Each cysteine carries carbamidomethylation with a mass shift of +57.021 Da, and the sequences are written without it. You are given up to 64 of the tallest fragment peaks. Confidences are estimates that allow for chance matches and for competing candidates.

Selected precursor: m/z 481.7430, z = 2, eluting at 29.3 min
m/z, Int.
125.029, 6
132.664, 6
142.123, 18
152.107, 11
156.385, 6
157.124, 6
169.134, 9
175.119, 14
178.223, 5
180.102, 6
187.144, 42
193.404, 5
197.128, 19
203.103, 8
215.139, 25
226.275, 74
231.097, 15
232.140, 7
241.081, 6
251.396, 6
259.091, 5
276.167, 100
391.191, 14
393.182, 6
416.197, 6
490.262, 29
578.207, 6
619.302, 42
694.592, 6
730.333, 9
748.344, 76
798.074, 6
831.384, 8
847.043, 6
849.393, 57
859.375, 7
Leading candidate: LTEEVDTR - secure
Modified residues: none
Formula: C39H67N11O17
Theoretical neutral mass: 961.4716 Da
Explained intensity: 70%
Cleavages seen: 7 of 7
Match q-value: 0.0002
Protein match: Uncharacterized protein (CHLRE_11g467693v5, A0A2K3D7Q3)
Location: 334-341
Order taken from the database: none
Fragment annotation: 276.17 y2 | 748.34 y6 | 849.39 y7 | 619.30 y5 | 187.14 a2 | 490.26 y4 | 215.14 b2 | 197.13 b2-H2O | 231.10 internal TE | 391.19 y3 | 175.12 y1 | 730.33 y6-H2O | 203.10 internal TE-CO | 831.38 y7-H2O | 416.20 y7-H2O²⁺ | 241.08 internal EE-H2O | 259.09 internal EE

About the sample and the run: The study's record names Synechocystis sp. PCC 6803 and Chlamydomonas reinhardtii. Sample conditions: extract: co-immunoprecipitation eluate, in-gel trypsin digest. The proteins had been digested by trypsin. The peptide ions were fragmented by HCD.